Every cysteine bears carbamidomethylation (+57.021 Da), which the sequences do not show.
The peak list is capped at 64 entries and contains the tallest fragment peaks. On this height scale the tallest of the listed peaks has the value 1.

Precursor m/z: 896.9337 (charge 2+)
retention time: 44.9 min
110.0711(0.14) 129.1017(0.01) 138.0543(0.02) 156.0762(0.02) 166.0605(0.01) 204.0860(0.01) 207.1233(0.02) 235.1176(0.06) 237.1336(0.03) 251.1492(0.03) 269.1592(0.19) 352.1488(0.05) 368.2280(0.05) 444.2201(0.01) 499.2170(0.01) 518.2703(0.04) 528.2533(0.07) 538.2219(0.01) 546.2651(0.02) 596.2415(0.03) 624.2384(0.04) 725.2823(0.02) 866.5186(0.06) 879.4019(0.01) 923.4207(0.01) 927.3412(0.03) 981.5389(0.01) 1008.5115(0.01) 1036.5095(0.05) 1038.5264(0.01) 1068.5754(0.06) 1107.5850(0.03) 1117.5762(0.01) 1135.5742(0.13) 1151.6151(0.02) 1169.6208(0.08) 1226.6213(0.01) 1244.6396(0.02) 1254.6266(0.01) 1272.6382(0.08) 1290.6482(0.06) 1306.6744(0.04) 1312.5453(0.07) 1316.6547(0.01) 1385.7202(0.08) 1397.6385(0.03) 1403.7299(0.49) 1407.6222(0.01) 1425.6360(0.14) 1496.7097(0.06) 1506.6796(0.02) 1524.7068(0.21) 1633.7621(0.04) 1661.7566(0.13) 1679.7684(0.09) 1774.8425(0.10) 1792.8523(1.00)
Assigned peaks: 269.1592: y2 +HL, 368.2280: y3 +V, 866.5186: y8, 981.5389: y9 +D, 1068.5754: y10 +S, 1169.6208: y11 +T, 1306.6744: y12 +H, 1403.7299: y13 +P, 624.2384: b5, 725.2823: b6 +T, 927.3412: b8 +SD, 1312.5453: b12, 1425.6360: b13 +I, 1524.7068: b14 +V, 1661.7566: b15 +H, 251.1492: y2-H2O, 1151.6151: y11-H2O, 1385.7202: y13-H2O, 1407.6222: b13-H2O, 1506.6796: b14-H2O, 596.2415: a5, 1397.6385: a13, 1496.7097: a14, 1633.7621: a15, 1792.8523: precursor, 207.1233: internal-PH-CO, 235.1176: internal-PH, 237.1336: internal-VH, 538.2219: internal-PHTSD, 110.0711: H immonium
Possible identities:
1. (pyro)-QYDPHTSDGRTAIVHL: confident, 99%
Molecular formula: C78H117N23O26
Theoretical neutral mass: 1791.8540 Da
Precursor mass error: -0.6 ppm
Share of listed intensity explained: 78%
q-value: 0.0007
Observed mass: 1791.853 Da

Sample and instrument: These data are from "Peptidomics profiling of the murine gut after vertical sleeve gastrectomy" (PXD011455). The origin of the sample is Mus musculus. Conditions of this sample: extract: 80% acetonitrile supernatant, HLB solid phase extraction, reduced and alkylated peptides. Proteolytic digestion was not part of the sample preparation. Measurements were performed with Q Exactive as the instrument.